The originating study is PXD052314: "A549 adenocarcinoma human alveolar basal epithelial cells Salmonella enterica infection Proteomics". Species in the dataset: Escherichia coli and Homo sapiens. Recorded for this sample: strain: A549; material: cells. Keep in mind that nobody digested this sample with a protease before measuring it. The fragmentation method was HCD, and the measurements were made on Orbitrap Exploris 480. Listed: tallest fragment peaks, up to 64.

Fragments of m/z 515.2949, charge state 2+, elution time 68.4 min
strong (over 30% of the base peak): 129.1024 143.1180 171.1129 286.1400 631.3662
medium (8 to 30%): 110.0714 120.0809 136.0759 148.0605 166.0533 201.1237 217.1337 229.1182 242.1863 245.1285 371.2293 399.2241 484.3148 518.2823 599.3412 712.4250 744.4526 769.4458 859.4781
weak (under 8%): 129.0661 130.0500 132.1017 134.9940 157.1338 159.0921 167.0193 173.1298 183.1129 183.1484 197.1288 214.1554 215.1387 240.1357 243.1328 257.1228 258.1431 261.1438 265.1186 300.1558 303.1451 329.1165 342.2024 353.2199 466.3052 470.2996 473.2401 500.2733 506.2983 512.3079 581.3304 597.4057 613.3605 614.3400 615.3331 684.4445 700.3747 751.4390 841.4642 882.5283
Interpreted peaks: 148.0605 y1, 261.1438 y2, 518.2823 y4, 631.3662 y5, 744.4526 y6, 859.4781 y7, 171.1129 b2, 286.1400 b3, 399.2241 b4, 512.3079 b5, 769.4458 b7, 882.5283 b8, 130.0500 y1-H2O, 243.1328 y2-H2O, 500.2733 y4-H2O, 613.3605 y5-H2O, 614.3400 y5-NH3, 841.4642 y7-H2O, 751.4390 b7-H2O, 143.1180 a2, 258.1431 a3, 371.2293 a4, 484.3148 a5, 201.1237 int. LD-CO, 229.1182 int. LD, 242.1863 int. IK, 342.2024 int. LDI, 470.2996 int. DIIK
Ranked matches:
1. GLDIIKELE: very high, 99%
Protein's organism: Homo sapiens
Precursor neutral mass: 1028.575 Da